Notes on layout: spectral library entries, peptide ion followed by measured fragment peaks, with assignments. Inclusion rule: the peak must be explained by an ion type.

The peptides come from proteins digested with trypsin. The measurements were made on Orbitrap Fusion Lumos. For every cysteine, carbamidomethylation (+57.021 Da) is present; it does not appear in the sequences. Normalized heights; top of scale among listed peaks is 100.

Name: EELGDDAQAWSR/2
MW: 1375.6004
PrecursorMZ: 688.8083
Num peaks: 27
102.054 6 a1
159.092 3 Imm-W
171.112 3 internal-LG
173.055 2 internal-GD
175.119 12 y1
231.097 27 a2
241.081 18 b2-18
245.122 2 y2-17
259.092 37 b2
262.150 14 y2
286.139 13 internal-LGD
288.082 3 internal-GDD
354.164 9 b3-18
372.175 2 b3
401.165 5 internal-LGDD
448.232 20 y3
519.265 30 y4
630.295 6 y5-17
641.241 4 b6-18
647.324 22 y5
718.361 36 y6
833.386 37 y7
948.413 28 y8
987.426 4 y9-18
988.412 3 y9-17
1005.433 100 y9
1118.517 27 y10
Match confidence: 99%

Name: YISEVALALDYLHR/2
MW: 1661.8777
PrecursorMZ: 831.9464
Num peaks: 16
110.071 14 Imm-H
136.075 53 Imm-Y
175.119 23 y1
217.082 15 internal-SE
249.159 68 a2
277.155 30 b2
316.148 21 internal-SEV
387.186 13 internal-SEVA
588.320 49 y4
703.354 21 y5
816.434 30 y6
887.468 47 y7
1000.555 65 y8
1071.596 100 y9
1170.669 13 y10
1386.739 35 y12
Match confidence: 99%

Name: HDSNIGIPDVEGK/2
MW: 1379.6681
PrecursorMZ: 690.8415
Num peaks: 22
110.071 67 Imm-H
129.102 35 y1-18
130.086 12 y1-17
147.112 19 y1
204.133 42 y2
213.086 26 internal-PD
253.092 55 b2
312.156 12 internal-PDV
315.164 12 y3-18
333.179 16 y3
432.246 22 y4
437.147 11 b4-17
441.199 14 internal-PDVE
454.169 13 b4
539.254 18 a5
567.256 19 b5
624.275 26 b6
644.322 100 y6
709.364 16 a7
719.345 11 b7-18
737.355 65 b7
814.429 22 y8
Match confidence: 99%